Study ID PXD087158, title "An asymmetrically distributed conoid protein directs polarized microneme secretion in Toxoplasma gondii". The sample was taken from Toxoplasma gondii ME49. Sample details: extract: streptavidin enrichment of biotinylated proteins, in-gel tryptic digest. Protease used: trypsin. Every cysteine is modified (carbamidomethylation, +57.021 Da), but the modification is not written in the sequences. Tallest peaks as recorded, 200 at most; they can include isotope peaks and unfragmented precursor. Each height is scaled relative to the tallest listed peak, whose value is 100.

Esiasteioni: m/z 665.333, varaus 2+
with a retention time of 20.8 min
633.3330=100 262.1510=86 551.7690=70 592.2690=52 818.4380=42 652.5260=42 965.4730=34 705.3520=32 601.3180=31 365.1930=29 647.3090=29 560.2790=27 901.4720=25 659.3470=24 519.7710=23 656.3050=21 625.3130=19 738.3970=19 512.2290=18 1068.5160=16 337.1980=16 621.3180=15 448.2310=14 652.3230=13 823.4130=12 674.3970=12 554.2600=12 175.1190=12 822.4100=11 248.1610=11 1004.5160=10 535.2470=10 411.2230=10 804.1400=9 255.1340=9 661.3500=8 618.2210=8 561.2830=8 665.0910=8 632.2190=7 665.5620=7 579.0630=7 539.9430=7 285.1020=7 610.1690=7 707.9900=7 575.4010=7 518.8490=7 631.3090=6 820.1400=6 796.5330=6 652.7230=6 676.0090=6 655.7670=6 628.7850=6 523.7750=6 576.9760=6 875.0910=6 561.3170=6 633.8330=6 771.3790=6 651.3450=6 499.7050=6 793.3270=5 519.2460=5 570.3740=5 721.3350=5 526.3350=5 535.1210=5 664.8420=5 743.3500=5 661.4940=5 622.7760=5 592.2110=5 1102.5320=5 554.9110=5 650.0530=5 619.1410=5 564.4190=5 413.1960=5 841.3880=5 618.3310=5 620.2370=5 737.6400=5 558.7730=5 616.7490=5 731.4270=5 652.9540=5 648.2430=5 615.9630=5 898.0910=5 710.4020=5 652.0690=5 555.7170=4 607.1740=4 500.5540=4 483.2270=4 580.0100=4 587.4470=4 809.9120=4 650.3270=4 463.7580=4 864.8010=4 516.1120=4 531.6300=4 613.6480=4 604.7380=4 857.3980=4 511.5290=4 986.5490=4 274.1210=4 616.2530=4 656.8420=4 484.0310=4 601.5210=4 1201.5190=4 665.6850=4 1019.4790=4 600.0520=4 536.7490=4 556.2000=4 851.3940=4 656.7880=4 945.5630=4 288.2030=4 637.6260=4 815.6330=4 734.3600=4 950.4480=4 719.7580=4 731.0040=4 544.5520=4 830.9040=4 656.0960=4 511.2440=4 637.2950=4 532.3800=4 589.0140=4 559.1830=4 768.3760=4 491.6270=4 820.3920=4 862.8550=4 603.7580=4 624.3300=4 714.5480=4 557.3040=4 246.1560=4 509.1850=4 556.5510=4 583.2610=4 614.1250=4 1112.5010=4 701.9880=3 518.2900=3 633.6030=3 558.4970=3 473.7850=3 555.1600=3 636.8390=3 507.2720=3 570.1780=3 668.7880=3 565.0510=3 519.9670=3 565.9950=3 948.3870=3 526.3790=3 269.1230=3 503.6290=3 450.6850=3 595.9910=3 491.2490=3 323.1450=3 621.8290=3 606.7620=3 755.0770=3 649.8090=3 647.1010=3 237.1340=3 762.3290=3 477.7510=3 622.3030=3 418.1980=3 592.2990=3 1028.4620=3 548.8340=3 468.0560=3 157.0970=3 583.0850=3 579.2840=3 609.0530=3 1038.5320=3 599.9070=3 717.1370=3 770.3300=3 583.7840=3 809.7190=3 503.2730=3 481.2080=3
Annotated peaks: y1 +R (175.1190) | y2 +S (262.1510) | y5 +GTD (535.2470) | y6 +G (592.2690) | y7 +L (705.3520) | y8 +L (818.4380) | y9 +M(+15.99) (965.4730) | y10 +H (1102.5320) | y10^2 (551.7690) | b4 (365.1930) | b5 +M(+15.99) (512.2290) | b6 +L (625.3130) | b7 +L (738.3970) | b11 (1068.5160) | y9-CH4SO (901.4720) | y10-CH4SO (1038.5320) | y10-CH4SO^2 (519.7710) | y11-H2O^2 (592.2990) | b5-CH4SO (448.2310) | b6-CH4SO (561.3170) | b7-CH4SO (674.3970) | b11-CH4SO (1004.5160) | a4 (337.1980) | a7 (710.4020) | precursor-CH4SO^2 (633.3330) | precursor-CH4SO^2 M+1 (633.8330)
Assignment: GAVHM(+15.99)LLGGTDSR
ID confidence: 0.99
Also possible: none
Molecular formula: C54H92N18O19S
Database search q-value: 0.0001
Protein: non-specific serine/threonine protein kinase (TGME49_253440, S8FAN7)
Residues: 1539-1551
Protein's organism: Toxoplasma gondii